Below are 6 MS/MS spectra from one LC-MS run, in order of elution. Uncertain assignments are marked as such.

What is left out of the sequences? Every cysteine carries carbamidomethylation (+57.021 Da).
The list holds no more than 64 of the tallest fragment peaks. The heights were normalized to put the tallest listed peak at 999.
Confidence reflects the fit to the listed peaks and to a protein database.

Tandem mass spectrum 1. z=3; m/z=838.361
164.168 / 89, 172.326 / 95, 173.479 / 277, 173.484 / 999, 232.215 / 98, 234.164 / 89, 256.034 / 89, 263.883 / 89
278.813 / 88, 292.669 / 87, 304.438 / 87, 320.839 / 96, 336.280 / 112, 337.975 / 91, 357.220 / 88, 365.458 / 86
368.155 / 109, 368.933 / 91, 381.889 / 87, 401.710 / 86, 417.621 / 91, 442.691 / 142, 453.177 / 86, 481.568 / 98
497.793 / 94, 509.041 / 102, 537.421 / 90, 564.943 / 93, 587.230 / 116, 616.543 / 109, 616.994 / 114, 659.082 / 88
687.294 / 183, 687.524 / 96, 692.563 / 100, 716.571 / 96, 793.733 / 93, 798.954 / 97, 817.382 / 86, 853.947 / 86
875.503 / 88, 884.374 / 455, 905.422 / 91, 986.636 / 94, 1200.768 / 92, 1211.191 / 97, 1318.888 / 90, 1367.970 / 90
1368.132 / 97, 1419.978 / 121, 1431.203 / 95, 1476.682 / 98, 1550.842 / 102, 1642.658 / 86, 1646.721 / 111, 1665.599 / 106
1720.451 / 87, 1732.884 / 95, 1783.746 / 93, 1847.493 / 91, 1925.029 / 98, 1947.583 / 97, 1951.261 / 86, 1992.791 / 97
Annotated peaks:
  884.374 y8
  442.691 y8++
  1642.658 y15
  687.294 b11++
  368.155 b3-H2O
Potential peptides:
- EQQVTREDEEEAANPDQAEHST, about even

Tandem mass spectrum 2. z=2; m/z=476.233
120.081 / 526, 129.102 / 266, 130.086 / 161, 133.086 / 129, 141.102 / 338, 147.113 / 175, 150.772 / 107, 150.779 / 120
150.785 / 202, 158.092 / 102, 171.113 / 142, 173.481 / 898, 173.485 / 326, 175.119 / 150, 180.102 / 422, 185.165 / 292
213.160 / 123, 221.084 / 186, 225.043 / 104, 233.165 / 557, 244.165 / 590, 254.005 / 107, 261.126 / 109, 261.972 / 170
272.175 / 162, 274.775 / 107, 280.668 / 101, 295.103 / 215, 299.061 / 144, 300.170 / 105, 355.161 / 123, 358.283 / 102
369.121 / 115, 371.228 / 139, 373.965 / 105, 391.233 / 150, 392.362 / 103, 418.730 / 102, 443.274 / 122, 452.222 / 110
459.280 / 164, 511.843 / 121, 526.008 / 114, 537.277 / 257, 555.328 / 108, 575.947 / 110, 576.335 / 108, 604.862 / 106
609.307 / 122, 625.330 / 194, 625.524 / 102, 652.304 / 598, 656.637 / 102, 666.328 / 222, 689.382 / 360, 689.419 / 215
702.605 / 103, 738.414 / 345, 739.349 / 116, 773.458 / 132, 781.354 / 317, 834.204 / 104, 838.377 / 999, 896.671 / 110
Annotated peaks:
  147.113 y1
  244.165 y2
  391.233 y3
  609.307 y5
  666.328 y6
  781.354 y7
  838.377 y8
  171.113 b2
  129.102 y1-H2O
  130.086 y1-NH3
  120.081 immonium F
Potential peptides:
- IGDGSMFPK, almost certain

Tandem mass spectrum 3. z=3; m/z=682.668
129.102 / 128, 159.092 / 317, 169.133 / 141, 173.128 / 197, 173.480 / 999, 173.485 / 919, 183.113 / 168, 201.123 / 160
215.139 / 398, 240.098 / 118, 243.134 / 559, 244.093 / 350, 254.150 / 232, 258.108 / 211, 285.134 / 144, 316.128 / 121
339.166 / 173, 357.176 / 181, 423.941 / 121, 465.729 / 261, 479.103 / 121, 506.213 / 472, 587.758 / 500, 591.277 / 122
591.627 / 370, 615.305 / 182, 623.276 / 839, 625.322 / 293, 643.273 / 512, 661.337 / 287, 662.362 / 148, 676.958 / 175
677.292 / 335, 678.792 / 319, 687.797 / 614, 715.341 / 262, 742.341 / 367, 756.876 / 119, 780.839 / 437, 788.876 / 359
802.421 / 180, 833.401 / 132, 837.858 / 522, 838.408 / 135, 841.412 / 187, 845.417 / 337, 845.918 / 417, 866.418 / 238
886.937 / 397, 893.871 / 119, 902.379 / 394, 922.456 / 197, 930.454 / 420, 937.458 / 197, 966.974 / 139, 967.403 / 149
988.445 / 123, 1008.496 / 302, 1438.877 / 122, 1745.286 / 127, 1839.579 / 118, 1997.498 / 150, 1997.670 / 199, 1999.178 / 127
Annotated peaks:
  833.401 y7
  930.454 y8
  465.729 y8++
  715.341 y12++
  788.876 y13++
  845.417 y14++
  625.322 y16+++
  244.093 b3
  357.176 b4
  841.412 b8
  756.876 y13-CH4SO++
  339.166 b4-H2O
  742.341 b14-NH3++
  661.337 prec-CH4SO+++
  845.918 y14++ isotope
Potential peptides:
- GDALLFHSM[Oxidation]KPTGELEER, highly likely
Source protein: procollagen-proline 4-dioxygenase (CHLRE_14g626200v5, A0A2K3CYD1)
Likely also present: EQVAAGM[Oxidation]GIYGPR/2 at m/z 682.84, with b2 258.108, y6 662.362, y8 866.418, y9 937.458, y10 1008.496

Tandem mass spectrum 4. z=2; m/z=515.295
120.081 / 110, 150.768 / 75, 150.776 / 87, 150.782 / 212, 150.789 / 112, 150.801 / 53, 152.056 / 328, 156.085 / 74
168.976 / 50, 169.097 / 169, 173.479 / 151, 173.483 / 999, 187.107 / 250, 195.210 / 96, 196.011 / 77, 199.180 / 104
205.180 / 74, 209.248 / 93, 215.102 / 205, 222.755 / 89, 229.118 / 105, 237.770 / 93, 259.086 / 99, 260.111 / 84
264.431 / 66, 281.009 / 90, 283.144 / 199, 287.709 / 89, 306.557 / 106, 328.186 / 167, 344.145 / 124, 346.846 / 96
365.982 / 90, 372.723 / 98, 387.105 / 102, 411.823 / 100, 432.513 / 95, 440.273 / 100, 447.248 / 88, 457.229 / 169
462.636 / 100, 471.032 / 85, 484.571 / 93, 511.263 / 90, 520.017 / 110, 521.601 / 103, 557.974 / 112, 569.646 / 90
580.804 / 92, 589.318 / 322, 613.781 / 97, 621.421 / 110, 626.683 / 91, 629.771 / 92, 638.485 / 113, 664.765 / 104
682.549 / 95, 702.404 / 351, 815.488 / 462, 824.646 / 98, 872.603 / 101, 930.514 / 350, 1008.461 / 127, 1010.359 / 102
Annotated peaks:
  589.318 y5
  702.404 y6
  815.488 y7
  930.514 y8
  215.102 b2
  328.186 b3
  187.107 a2
  344.145 DEV internal
  457.229 DLLD internal
Potential peptides:
- VDLLDEVVK, almost certain
Source protein: Cysteine synthase (CHLRE_08g367600v5, A0A2K3DH20)

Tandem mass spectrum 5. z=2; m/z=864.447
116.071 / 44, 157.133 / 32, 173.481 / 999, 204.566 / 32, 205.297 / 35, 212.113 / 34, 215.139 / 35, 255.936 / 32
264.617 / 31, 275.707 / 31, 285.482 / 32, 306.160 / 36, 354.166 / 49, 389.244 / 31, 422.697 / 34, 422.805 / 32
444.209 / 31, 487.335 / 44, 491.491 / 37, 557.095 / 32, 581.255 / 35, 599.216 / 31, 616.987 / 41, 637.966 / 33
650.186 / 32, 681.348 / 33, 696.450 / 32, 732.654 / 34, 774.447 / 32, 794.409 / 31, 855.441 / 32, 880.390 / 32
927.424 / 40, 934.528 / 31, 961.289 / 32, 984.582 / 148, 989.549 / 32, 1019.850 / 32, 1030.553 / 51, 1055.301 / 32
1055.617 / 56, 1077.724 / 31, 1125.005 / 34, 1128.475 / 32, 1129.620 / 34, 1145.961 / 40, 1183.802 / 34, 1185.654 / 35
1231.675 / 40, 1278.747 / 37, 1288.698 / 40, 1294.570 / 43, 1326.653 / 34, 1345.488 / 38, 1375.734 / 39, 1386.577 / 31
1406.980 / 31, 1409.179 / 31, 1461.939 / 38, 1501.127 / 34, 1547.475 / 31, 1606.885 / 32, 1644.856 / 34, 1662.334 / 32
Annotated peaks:
  487.335 y4
  1030.553 y9
  1129.620 y10
  354.166 b3
  581.255 b6-H2O
  1294.570 b13-H2O
  855.441 prec-H2O++
Potential peptides:
- [Gln->pyro-Glu]-QLESGTVDDELAALKR, highly likely
Source protein: Chloroplast vesicle-inducing protein in plastids 1 (CHLRE_13g583550v5, Q66YD0)

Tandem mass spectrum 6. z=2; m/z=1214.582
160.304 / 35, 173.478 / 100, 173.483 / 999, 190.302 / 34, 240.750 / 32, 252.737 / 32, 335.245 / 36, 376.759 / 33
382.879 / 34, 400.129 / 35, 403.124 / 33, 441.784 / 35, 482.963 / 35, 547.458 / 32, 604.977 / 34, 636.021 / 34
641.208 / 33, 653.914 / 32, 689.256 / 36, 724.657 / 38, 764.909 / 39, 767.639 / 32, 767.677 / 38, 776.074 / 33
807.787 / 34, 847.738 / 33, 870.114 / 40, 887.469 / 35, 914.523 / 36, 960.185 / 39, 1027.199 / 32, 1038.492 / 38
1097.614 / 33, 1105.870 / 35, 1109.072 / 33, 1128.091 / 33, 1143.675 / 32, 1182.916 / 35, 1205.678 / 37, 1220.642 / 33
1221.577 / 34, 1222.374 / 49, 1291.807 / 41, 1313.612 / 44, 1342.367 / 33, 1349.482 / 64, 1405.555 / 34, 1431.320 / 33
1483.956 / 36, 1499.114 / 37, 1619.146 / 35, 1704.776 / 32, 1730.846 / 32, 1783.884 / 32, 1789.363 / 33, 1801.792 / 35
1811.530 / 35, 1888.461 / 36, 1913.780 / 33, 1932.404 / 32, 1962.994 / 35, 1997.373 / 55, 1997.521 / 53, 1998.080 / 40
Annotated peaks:
  1038.492 y9
  1313.612 y12
  689.256 b6
Potential peptides:
- NACDVELLTVGAFSPLEGFM[Oxidation]NK, about even

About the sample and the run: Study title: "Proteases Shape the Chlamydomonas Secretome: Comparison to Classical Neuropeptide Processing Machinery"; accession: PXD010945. Biological source: Chlamydomonas reinhardtii. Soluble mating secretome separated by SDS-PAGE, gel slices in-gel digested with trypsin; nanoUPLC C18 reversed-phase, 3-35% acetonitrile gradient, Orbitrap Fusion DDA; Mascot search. Sample conditions: material: soluble secretome of mating gametes; extract: SDS-PAGE gel slice, tryptic digest. The proteins were cleaved with trypsin. For these measurements the instrument was Orbitrap Fusion and fragmentation was done by HCD.